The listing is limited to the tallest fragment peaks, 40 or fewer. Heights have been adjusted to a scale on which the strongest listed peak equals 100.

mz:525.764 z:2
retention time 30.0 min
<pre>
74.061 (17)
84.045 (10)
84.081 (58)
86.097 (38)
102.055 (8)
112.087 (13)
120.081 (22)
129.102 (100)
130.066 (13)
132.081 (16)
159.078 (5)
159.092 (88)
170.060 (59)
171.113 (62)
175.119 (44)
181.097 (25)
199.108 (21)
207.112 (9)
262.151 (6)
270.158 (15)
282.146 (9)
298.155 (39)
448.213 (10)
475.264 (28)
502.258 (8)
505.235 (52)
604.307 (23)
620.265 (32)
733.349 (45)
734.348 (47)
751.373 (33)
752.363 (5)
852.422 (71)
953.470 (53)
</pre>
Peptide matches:
- PTTFENVSR | 0.99
Formula: C45H71N13O16
Cleavages seen: 7 of 8
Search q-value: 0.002
Measured neutral mass: 1049.513 Da
Annotation: y1 at 175.119 | y2 at 262.151 | y4 at 475.264 | y5 at 604.307 | y6 at 751.373 | y7 at 852.422 | y8 at 953.470 | b2 at 199.108 | y6-NH3 at 734.348 | b2-H2O at 181.097 | b3-H2O at 282.146 | a2 at 171.113 | T immonium at 74.061 | E-H2O immonium at 84.045 | E immonium at 102.055 | R-NH3 immonium at 112.087 | F immonium at 120.081

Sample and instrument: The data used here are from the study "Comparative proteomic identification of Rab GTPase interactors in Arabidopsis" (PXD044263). The sample derives from Arabidopsis thaliana. Recorded for this sample: strain: Col-0; material: roots; treatment: naphthyl acetic acid; dose: 5 µM; time: 3 days after treatment (17 days growth); medium: 0.3x Murashige and Skoog, 1% sucrose, liquid; extract: anti-GFP co-immunoprecipitation of crosslinked microsomes. The digestion used trypsin. MS/MS acquired on Q Exactive.